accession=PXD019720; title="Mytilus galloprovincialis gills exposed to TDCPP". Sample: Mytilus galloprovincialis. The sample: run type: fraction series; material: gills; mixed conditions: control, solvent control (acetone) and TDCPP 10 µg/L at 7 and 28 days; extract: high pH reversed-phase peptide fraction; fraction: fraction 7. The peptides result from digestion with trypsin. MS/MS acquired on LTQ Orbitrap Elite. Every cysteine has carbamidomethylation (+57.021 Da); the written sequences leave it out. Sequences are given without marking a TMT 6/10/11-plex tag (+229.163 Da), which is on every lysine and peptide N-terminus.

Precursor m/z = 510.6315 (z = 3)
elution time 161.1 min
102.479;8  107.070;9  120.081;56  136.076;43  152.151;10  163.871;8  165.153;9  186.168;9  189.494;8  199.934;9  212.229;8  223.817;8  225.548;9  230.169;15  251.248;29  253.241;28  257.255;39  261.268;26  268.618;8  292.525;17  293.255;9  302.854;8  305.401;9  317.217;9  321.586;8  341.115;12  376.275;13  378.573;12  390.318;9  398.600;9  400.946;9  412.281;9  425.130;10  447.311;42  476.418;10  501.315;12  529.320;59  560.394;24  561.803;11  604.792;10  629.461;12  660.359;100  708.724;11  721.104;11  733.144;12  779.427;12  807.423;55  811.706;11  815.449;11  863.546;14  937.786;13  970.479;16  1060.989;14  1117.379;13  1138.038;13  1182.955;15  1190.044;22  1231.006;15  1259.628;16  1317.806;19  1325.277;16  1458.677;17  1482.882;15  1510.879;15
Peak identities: 376.28 is y1; 447.31 is y2; 560.39 is y3; 529.32 is b3; 660.36 is b4; 807.42 is b5; 970.48 is b6; 501.32 is a3; 779.43 is a5; 120.08 is imm. F; 136.08 is imm. Y; 230.17 is tag ion
Proposed sequence: AVEMFYLAK
Estimated confidence: firm
Modified residues: only the fixed ones
Molecular formula: C67[13C]8H118N12[15N]2O17S
Intensity explained: 40%
Cleavages seen: 6 of 8
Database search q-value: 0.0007
Order not fixed by the main ion series: A1-E3